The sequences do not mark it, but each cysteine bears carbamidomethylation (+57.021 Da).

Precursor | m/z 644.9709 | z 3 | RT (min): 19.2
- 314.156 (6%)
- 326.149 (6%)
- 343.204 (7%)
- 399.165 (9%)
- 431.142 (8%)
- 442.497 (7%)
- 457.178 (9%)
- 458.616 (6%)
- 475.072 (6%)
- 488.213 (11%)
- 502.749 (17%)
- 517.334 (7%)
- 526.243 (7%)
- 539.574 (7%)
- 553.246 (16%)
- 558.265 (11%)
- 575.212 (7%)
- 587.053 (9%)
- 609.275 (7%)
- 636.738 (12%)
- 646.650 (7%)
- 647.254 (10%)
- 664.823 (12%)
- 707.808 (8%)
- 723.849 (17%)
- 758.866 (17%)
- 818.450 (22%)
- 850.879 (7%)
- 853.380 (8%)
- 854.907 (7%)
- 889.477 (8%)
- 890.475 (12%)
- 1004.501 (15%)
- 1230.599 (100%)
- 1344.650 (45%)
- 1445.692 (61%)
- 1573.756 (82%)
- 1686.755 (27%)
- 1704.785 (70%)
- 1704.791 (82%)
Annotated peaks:
* 818.450 = y7
* 889.477 = y8
* 1004.501 = y9
* 502.749 = y9 2+
* 1230.599 = y11
* 1344.650 = y12
* 1445.692 = y13
* 758.866 = y14 2+
* 1573.756 = y15
* 1704.785 = y16
* 488.213 = b5
* 343.204 = y6-H2O 2+
* 558.265 = y10-H2O 2+
* 1686.755 = y16-H2O
* 399.165 = b4-H2O
* 431.142 = internal EN(+0.98)AD
ID: EVMGATNPEN(+0.98)ADEGTIRK [near certain]
Monoisotopic mass: 1931.8895 Da | Protein: Nucleoside diphosphate kinase (ndk, B8GW43) | Taxon: Caulobacter vibrioides | Residues whose order the peaks leave open: E1-V2, P8-E9, D12-K18

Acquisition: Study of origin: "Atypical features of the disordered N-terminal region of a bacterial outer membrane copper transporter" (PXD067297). The sample was obtained from Caulobacter vibrioides NA1000. Recorded for this sample: strain: NA1000; medium: PYE. Proteins were digested with trypsin. Instrument: timsTOF Pro.